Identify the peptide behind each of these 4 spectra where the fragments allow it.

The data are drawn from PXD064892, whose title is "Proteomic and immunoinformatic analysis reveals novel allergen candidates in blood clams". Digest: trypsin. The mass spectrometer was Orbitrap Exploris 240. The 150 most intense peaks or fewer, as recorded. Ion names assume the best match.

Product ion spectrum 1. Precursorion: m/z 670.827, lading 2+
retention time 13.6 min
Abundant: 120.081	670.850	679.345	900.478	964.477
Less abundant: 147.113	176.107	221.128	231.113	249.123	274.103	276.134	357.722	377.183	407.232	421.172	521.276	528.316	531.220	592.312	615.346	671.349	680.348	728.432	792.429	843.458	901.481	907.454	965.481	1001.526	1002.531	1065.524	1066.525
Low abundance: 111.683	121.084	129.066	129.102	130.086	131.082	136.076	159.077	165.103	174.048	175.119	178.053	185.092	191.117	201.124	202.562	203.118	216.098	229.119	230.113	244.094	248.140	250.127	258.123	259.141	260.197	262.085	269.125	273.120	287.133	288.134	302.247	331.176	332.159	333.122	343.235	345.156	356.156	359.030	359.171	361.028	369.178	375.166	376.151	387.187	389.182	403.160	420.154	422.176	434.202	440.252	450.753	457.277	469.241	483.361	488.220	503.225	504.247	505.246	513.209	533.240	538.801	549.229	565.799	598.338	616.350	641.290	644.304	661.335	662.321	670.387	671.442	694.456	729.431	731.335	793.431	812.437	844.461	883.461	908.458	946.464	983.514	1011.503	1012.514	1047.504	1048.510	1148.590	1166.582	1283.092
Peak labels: y1 +K 147.113, y2 +I 260.197, y3 +M(+15.99) 407.232, y4 +N 521.276, y5 +A 592.312, y6 +S 679.345, y7 +I 792.429, y8 +D 907.454, y9 +G 964.477, y10 +T 1065.524, b2 +GA 129.066, b3 +F 276.134, b4 +T 377.183, b5 +G 434.202, b6 +D 549.229, b7 +I 662.321, y1-H2O 129.102, y1-NH3 130.086, y3-CH4SO 343.235, y4-CH4SO 457.277, y4-NH3 504.247, y5-CH4SO 528.316, y6-CH4SO 615.346, y6-H2O 661.335, y7-CH4SO 728.432, y8-CH4SO 843.458, y9-CH4SO 900.478, y9-H2O 946.464, y10-CH4SO 1001.526, y11-CH4SO 1148.590, b3-H2O 258.123, b4-H2O 359.171, b6-H2O 531.220, b7-H2O 644.304, b8-H2O 731.335, a3 248.140, TG-CO internal 131.082, TG internal 159.077, IS internal 201.124, FT-CO internal 221.128, DI internal 229.119, FT-H2O internal 231.113, FT internal 249.123, NM(+15.99) internal 262.085, SAN internal 273.120, TGD internal 274.103, ANM(+15.99) internal 333.122, TGDI internal 387.187, SANM(+15.99) internal 420.154, FTGD internal 421.172, imm(F) 120.081, imm(F) iso1 121.084, FT internal iso1 250.127, FTGD internal iso1 422.176, y6-CH4SO iso1 616.350, y6 iso1 680.348, y7-CH4SO iso1 729.431, y7 iso1 793.431, y8-CH4SO iso1 844.461, y9-CH4SO iso1 901.481, y8 iso1 908.458, y9 iso1 965.481, y10-CH4SO iso1 1002.531, y10 iso1 1066.525
Possible peptides:
1. GAFTGDISANM(+15.99)IK (99%)
Monoisotopic mass: 1339.6442 Da

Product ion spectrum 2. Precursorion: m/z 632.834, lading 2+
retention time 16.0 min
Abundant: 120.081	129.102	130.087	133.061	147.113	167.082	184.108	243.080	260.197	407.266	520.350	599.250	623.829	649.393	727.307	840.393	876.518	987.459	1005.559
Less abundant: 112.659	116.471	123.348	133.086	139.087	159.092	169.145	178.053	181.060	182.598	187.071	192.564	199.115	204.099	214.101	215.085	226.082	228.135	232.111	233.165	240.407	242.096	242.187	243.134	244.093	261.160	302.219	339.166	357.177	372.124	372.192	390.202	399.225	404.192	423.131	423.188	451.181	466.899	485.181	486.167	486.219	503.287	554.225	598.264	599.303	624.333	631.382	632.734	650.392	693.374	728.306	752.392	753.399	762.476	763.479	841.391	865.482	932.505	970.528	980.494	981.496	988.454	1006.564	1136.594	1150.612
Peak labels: y1 +K 147.113, y2 +L 260.197, y3 +F 407.266, y4 +L 520.350, y5 +E 649.393, y6 +I 762.476, y7 +N 876.518, y8 +E 1005.559, y8²⁺ 503.287, y9 +M 1136.594, y1-H2O 129.102, y1-NH3 130.087, y2-H2O 242.187, b2-H2O 242.096, b2-NH3 243.080, b3-NH3 372.124, b4-H2O 485.181, b4-NH3 486.167, b5-H2O 598.264, b5-NH3 599.250, b6-H2O 727.307, b7-H2O 840.393, b8-H2O 987.459, a2 232.111, precursor-H2O²⁺ 623.829, EN-H2O internal 226.082, NI internal 228.135, LF-CO internal 233.165, IE internal 243.134, EN internal 244.093, LF internal 261.160, ENI-H2O internal 339.166, ENI internal 357.177, ELF-H2O internal 372.192, ELF internal 390.202, ENIE internal 486.219, imm(F) 120.081, precursor-H2O²⁺ iso1 624.333, y5 iso1 650.392, b6-H2O iso1 728.306, y6 iso1 763.479, b7-H2O iso1 841.391, b8-H2O iso1 988.454, y8 iso1 1006.564
Possible peptides:
1. QMENIELFLK (99%)
Monoisotopic mass: 1263.6533 Da

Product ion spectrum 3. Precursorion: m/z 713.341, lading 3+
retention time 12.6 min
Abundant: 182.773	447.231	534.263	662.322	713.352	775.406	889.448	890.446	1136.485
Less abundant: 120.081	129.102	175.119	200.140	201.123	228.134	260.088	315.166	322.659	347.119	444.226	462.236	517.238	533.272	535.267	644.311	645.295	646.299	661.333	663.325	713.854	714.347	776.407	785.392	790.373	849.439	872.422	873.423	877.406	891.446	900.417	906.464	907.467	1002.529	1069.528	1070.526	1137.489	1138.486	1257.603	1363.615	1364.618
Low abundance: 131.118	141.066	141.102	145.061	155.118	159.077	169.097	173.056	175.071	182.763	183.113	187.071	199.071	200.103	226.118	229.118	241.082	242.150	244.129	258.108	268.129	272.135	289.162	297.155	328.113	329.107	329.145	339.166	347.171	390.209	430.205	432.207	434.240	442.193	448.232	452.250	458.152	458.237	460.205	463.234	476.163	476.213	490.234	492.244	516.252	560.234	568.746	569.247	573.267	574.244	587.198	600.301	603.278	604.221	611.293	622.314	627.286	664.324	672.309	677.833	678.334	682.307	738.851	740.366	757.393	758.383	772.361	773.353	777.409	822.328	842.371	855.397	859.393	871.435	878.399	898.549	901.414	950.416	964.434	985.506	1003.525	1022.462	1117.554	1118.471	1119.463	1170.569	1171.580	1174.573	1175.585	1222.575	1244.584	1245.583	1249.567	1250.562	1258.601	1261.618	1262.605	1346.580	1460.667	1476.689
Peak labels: -
Possible peptides: no peptide assigned

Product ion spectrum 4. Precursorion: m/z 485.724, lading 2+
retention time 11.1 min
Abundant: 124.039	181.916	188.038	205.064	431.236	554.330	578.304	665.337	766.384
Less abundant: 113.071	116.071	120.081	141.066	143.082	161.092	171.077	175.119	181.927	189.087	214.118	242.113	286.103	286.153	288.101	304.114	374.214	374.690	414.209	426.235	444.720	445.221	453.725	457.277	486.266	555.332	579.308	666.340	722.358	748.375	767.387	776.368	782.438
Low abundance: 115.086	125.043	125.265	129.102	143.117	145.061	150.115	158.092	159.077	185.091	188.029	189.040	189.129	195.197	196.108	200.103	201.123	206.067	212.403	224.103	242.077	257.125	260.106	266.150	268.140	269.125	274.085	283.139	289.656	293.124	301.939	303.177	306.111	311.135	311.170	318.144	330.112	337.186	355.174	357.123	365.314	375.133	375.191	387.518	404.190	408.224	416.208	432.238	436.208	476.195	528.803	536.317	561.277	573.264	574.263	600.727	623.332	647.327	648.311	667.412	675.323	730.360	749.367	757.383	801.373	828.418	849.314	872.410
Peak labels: y1 +R 175.119, y2 +Q 303.177, y3 +A 374.214, y4 +G 431.236, y5 +F 578.304, y5²⁺ 289.656, y6 +S 665.337, y7 +T 766.384, b2 +GM(+15.99) 205.064, b3 +T 306.111, y1-NH3 158.092, y2-NH3 286.153, y4-NH3 414.209, y5-NH3 561.277, y6-H2O 647.327, y6-NH3 648.311, y7-H2O 748.375, y7-H2O²⁺ 374.690, b2-CH4SO 141.066, b3-CH4SO 242.113, b3-H2O 288.101, b4-H2O 375.133, precursor-CH4SO²⁺ 453.725, TS-CO internal 161.092, TS-H2O internal 171.077, TS internal 189.087, AQ internal 200.103, GAQ internal 257.125, FGAQ internal 404.190, imm(F) 120.081, b2 iso1 206.067, y7-H2O²⁺ iso1 375.191, y4 iso1 432.238, y5 iso1 579.308, y6 iso1 666.340, y7 iso1 767.387
Possible peptides:
1. GM(+15.99)TSFGAQR (99%)
Monoisotopic mass: 969.4338 Da